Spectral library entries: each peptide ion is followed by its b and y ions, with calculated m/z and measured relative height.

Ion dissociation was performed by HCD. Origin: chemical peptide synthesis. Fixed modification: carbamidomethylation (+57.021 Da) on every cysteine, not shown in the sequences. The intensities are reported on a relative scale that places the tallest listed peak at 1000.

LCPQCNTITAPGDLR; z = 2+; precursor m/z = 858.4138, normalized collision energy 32
	175.119 <80> = y1
	274.122 <219> = b2
	288.203 <744> = y2
	403.230 <15> = y3
	499.233 <15> = b4
	557.304 <617> = y5
	628.341 <273> = y6
	673.330 <22> = y12++
	721.856 <1000> = y13++
	729.389 <627> = y7
	801.872 <71> = y14++
	842.473 <231> = y8
	943.521 <163> = y9
	1057.564 <247> = y10
	1088.486 <17> = b9
	1217.594 <516> = y11
	1345.653 <59> = y12
	1442.706 <536> = y13

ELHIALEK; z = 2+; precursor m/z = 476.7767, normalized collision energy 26
	147.113 <250> = y1
	243.134 <67> = b2
	276.155 <84> = y2
	355.713 <1000> = y6++
	380.193 <242> = b3
	389.239 <70> = y3
	412.255 <183> = y7++
	460.277 <353> = y4
	493.277 <59> = b4
	564.314 <151> = b5
	573.361 <361> = y5
	677.398 <77> = b6
	710.420 <332> = y6
	806.441 <86> = b7
	823.504 <11> = y7

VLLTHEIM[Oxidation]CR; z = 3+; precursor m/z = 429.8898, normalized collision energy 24
	175.119 <8> = y1
	213.160 <146> = b2
	335.150 <8> = y2
	431.189 <362> = y6++
	481.713 <229> = y7++
	538.255 <1000> = y8++
	594.797 <606> = y9++
	724.312 <91> = y5
	861.371 <41> = y6
	962.418 <18> = y7

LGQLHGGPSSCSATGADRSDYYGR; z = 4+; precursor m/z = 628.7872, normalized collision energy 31
	171.113 <87> = b2
	175.119 <70> = y1
	299.171 <76> = b3
	380.709 <25> = b8++
	424.225 <45> = b9++
	458.717 <232> = y7++
	467.741 <29> = b10++
	516.231 <83> = y8++
	549.314 <65> = b5
	551.749 <70> = y9++
	558.267 <293> = y4
	580.260 <584> = y10++
	606.336 <38> = b6
	630.784 <906> = y11++
	663.357 <145> = b7
	666.302 <615> = y12++
	700.964 <128> = y20+++
	709.818 <1000> = y13++
	760.326 <82> = y6
	789.834 <321> = y14++
	800.352 <111> = y23+++
	833.350 <180> = y15++
	847.442 <90> = b9
	876.866 <96> = y16++
	925.392 <44> = y17++
	934.474 <63> = b10
	953.903 <43> = y18++
	982.414 <267> = y19++
	1050.943 <55> = y20++

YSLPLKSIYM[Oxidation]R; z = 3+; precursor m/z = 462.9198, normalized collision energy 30
	175.119 <188> = y1
	251.103 <220> = b2
	407.218 <184> = y6++
	463.760 <91> = y7++
	485.218 <142> = y3
	512.286 <1000> = y8++
	568.828 <197> = y9++
	598.302 <112> = y4
	612.344 <177> = y10++
	685.334 <394> = y5
	813.429 <284> = y6
	1023.566 <77> = y8

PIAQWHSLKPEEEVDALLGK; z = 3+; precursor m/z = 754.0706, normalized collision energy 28
	147.113 <289> = y1
	204.134 <531> = y2
	211.144 <559> = b2
	282.181 <391> = b3
	317.218 <232> = y3
	410.240 <215> = b4
	501.340 <128> = y5
	531.298 <456> = b9++
	596.319 <173> = b5
	600.311 <799> = y11++
	664.359 <183> = y12++
	733.378 <597> = b6
	764.417 <277> = y14++
	820.410 <156> = b7
	832.946 <272> = y15++
	880.436 <281> = b15++
	915.955 <267> = b16++
	925.986 <391> = y16++
	933.494 <271> = b8
	972.497 <197> = b17++
	973.520 <318> = y9
	990.015 <197> = y17++
	1025.534 <1000> = y18++
	1029.039 <169> = b18++
	1061.589 <360> = b9
	1102.563 <144> = y10
	1199.615 <663> = y11

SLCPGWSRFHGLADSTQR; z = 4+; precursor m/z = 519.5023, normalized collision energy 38
	175.119 <426> = y1
	201.123 <340> = b2
	246.132 <28> = y4++
	303.178 <89> = y2
	361.154 <73> = b3
	404.225 <116> = y3
	491.257 <825> = y4
	515.228 <28> = b5
	566.281 <36> = y10++
	572.285 <226> = y15+++
	606.284 <412> = y5
	644.331 <35> = y11++
	677.321 <589> = y6
	687.847 <397> = y12++
	780.887 <294> = y13++
	790.405 <142> = y7
	809.398 <1000> = y14++
	847.427 <527> = y8
	857.924 <317> = y15++
	984.486 <117> = y9
	1131.554 <107> = y10

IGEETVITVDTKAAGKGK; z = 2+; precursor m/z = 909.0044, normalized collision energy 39
	147.113 <117> = y1
	171.113 <731> = b2
	204.134 <468> = y2
	300.155 <654> = b3
	332.229 <190> = y3
	389.251 <499> = y4
	429.198 <243> = b4
	460.288 <640> = y5
	530.246 <164> = b5
	531.325 <1000> = y6
	629.314 <161> = b6
	659.420 <308> = y7
	760.468 <659> = y8
	875.495 <420> = y9
	974.563 <292> = y10
	1075.611 <833> = y11
	1188.695 <729> = y12
	1287.763 <158> = y13
	1388.811 <106> = y14

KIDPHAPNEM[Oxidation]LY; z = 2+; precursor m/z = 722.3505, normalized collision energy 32
	182.081 <147> = y1
	242.186 <92> = b2
	295.165 <294> = y2
	331.685 <20> = b6++
	357.213 <808> = b3
	437.233 <67> = b8++
	442.201 <55> = y3
	501.754 <605> = b9++
	544.247 <30> = y9++
	575.271 <1000> = b10++
	591.325 <336> = b5
	631.814 <295> = b11++
	662.362 <828> = b6
	782.339 <655> = y6
	853.376 <123> = y7
	873.458 <102> = b8
	990.435 <87> = y8
	1002.500 <198> = b9
	1087.488 <321> = y9
	1149.536 <133> = b10
	1202.515 <32> = y10